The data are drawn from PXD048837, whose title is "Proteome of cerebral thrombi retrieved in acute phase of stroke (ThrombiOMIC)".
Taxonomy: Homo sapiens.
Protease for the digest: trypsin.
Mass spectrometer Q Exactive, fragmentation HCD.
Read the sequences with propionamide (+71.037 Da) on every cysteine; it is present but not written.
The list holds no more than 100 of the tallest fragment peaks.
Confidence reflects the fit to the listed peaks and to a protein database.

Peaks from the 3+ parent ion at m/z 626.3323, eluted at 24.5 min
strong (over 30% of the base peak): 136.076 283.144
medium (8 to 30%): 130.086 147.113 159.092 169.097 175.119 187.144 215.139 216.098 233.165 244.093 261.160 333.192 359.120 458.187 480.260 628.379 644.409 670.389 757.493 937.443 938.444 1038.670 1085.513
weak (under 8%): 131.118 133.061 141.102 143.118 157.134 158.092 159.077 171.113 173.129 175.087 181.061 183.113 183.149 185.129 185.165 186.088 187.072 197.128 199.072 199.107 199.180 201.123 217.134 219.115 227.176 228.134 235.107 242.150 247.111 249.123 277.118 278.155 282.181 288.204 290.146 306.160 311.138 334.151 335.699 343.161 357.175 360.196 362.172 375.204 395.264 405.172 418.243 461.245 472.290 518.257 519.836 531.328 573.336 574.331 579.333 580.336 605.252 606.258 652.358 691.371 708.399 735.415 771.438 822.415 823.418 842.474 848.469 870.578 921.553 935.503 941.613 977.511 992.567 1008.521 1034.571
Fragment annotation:
m/z 175.12: y1 +R
m/z 288.20: y2 +I
m/z 472.29: y4 +SP
m/z 573.34: y5 +T
m/z 670.39: y6 +P
m/z 335.70: y6++
m/z 771.44: y7 +T
m/z 842.47: y8 +A
m/z 215.14: b2 +TI
m/z 362.17: b3 +M[Oxidation]
m/z 461.25: b4 +V
m/z 574.33: b5 +L
m/z 158.09: y1-NH3
m/z 228.13: y4-NH3++
m/z 823.42: y15-NH3++
m/z 197.13: b2-H2O
m/z 187.14: a2
Peptide: TIM[Oxidation]VLFADQATPTSPIR - firm
PTMs: oxidation on M3; Monoisotopic mass: 1875.9764 Da; Share of listed intensity explained: 16%; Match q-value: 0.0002; Measured neutral mass: 1875.975 Da; Peptide ends: one end was not made by the enzyme; Order not shown by the fragments: T1-I2, F6-Q9, S14-P15